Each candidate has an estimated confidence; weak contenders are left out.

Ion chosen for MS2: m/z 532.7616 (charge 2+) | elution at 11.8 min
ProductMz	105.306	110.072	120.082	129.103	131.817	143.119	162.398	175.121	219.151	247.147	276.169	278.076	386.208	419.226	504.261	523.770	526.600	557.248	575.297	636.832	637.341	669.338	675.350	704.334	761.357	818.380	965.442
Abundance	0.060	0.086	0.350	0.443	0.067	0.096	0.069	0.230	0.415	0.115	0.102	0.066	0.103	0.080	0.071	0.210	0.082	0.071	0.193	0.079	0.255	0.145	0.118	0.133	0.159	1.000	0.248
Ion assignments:
y1 +R	175.121
y5	504.261
y6 +A	575.297
y7 +E	704.334
y8 +G	761.357
y9 +G	818.380
y10 +F	965.442
b2 +VF	247.147
a2	219.151
a3	276.169
imm F	120.082
Assignment: VFGGEASGGQR (99%)
Modified residues: none | Formula: C44H69N15O16 | Theoretical neutral mass: 1063.5047 Da | Mass error: +3.7 ppm | Explained intensity: 60% | Backbone bonds with an ion: 7 of 10 | Source protein: Chloramphenicol acetyltransferase (C3Y92_01490, A0A4P6HG01) | Residues: 213-223 | Measured neutral mass: 1063.509 Da | Order not fixed by the main ion series: S7-Q10

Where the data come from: Sample conditions: material: cells; genotype: wild type; treatment: electron donor: methanol; dose: 20 mM; medium: sulfate basal medium with cobalt and vitamin B12; time: mid-exponential phase. The digestion used trypsin. Acquisition: HCD on Orbitrap Exploris 480.